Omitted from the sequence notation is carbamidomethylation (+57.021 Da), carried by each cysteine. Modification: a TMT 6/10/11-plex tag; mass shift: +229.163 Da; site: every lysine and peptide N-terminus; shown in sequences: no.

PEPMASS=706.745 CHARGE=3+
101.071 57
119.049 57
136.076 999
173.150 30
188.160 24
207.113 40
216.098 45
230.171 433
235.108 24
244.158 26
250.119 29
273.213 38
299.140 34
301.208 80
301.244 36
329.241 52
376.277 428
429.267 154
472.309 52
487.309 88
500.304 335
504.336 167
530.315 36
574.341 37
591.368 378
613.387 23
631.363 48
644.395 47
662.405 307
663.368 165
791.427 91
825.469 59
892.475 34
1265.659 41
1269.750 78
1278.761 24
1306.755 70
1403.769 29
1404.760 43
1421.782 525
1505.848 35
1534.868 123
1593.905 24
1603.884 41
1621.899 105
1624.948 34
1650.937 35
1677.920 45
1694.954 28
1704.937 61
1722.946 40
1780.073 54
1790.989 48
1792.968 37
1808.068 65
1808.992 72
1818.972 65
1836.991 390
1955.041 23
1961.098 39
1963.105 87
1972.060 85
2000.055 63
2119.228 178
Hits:
1. VLGNPKSDEMNVK (90%)
Theoretical neutral mass: 2117.2123 Da
Share of listed intensity explained: 15%
Backbone bonds with an ion: 4 of 12
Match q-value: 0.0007
Protein: Myosin light polypeptide 6 (MYL6, P60660)
Residues: 51-63
Organism: Homo sapiens
Measured neutral mass: 2117.213 Da
Residues whose order the peaks leave open: L2-N4, P5-D8, E9-V12
Peak assignments: 230.171 whole tag | 301.244 a1 | 329.241 b1 | 376.277 y1 | 613.387 b4 | 1269.750 b8 | 1505.848 y9

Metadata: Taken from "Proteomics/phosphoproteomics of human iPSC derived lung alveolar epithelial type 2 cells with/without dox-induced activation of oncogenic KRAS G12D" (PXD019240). organism=Homo sapiens. Experimental condition: strain: iPSC line with NKX2-1 GFP and SFTPC tdTomato reporters; material: iPSC-derived alveolar epithelial type 2 cells; genotype: doxycycline-inducible KRAS G12D in AAVS1; extract: whole proteome; tmt mix: doxycycline vs vehicle. Enzyme: trypsin. These spectra were measured on Q Exactive HF-X. Note that fragments of known charge are reported as if singly charged.